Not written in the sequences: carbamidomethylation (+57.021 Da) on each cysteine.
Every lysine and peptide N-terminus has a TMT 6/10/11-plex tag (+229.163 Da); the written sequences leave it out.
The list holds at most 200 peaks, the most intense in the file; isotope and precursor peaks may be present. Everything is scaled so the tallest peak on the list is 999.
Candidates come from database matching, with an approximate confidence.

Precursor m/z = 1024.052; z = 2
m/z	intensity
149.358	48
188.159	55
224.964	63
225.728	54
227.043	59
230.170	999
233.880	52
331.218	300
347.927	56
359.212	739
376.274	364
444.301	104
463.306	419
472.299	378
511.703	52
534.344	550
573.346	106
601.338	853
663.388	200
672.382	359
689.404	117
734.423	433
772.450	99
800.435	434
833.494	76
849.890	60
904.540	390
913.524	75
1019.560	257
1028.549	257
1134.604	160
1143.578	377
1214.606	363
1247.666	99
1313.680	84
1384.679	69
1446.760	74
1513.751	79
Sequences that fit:
1) ELEAQLDDAVAEASK (confidence 99%)
Monoisotopic mass: 2046.0887 Da
Matched intensity: 92%
Cleavages seen: 14 of 14
Organism: Homo sapiens
Measured neutral mass: 2046.089 Da
Residues whose order the peaks leave open: none
What each peak is:
376.27: y1
463.31: y2
534.34: y3
663.39: y4
734.42: y5
833.49: y6
904.54: y7
1019.56: y8
1134.60: y9
1247.67: y10
1446.76: y12
359.21: b1
472.30: b2
601.34: b3
672.38: b4
800.44: b5
913.52: b6
1028.55: b7
1143.58: b8
1214.61: b9
1313.68: b10
1513.75: b12
331.22: a1
444.30: a2
573.35: a3
230.17: cleaved tag

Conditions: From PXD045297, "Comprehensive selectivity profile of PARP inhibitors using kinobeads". This one is from Homo sapiens. Lysate mix (HEK293, K-562, placenta, HepG2) incubated with kinobeads and inhibitor dose series (30 uM start, 5-fold dilution); TMT labelled, no offline fractionation, Orbitrap LC-MS/MS. Experimental condition: material: lysate mix of HEK293, K-562, HepG2 cells and placenta; method: kinobeads pull-down, TMT labelled. Protease: trypsin.